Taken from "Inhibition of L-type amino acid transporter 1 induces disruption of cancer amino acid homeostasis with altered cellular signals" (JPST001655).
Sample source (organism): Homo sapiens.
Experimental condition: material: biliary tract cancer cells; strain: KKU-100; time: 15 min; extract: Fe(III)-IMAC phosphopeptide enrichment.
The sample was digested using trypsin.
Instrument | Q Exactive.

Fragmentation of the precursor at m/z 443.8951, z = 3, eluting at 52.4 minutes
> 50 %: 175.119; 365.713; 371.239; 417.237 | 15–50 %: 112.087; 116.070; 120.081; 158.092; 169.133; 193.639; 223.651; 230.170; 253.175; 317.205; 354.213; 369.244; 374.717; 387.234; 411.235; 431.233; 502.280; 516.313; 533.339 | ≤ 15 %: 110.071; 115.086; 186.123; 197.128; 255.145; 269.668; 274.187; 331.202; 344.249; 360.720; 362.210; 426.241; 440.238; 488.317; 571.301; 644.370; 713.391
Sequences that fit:
- (+229.16)-RFQS(+79.97)MPVR, 0.99
Calculated monoisotopic mass: 1328.6627 Da | Intensity explained: 62% | Protein's organism: Homo sapiens
Annotation: immonium R-NH3 (112.087), immonium F (120.081), y1-NH3 (158.092), int PV-CO (169.133), y1 (175.119), y3^2 (186.123), b1^2 (193.639), int PV (197.128), tag ion (230.170), y2 (274.187), b3^2 (331.202), y3-NH3 (354.213), b4-H3PO4^2 (365.713), y3 (371.239), p-H3PO4^3 (411.235), b5-H3PO4^2 (431.233), y4 (502.280), b2-NH3 (516.313), b2 (533.339), y5-H3PO4 (571.301), b3-NH3 (644.370)